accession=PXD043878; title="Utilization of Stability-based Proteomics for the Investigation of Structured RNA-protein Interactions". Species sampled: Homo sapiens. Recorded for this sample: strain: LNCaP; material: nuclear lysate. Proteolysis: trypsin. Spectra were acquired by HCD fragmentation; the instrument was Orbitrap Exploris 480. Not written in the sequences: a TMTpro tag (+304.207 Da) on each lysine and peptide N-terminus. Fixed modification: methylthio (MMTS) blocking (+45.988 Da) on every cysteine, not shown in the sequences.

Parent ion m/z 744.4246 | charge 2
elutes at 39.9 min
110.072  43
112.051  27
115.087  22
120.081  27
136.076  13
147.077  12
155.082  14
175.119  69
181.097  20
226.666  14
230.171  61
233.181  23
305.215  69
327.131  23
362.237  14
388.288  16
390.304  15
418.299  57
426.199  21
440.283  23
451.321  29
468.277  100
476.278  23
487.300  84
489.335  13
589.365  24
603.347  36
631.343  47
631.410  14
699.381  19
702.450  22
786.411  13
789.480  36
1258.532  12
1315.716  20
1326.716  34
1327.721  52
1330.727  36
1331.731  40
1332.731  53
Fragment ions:
y1 +R 175.119
y4 +NVV 487.300
y6 +PD 699.381
y7 +S 786.411
b1 +G 362.237
b2 +N 476.278
b3 +L 589.365
b4 +L 702.450
b5 +S 789.480
internal PDN 327.131
internal PDNV 426.199
tag ion 305.215
Leading candidate: GNLLSPDNVVR - secure, 99%
Modifications: only the fixed ones | Molecular formula: C58[13C]7H111N17[15N]2O20 | Calculated monoisotopic mass: 1486.8428 Da | Intensity explained: 32% | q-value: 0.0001 | Protein: Importin-5 (IPO5, O00410) | Location: 16-26 | Protein's organism: Homo sapiens | Neutral mass: 1486.835 Da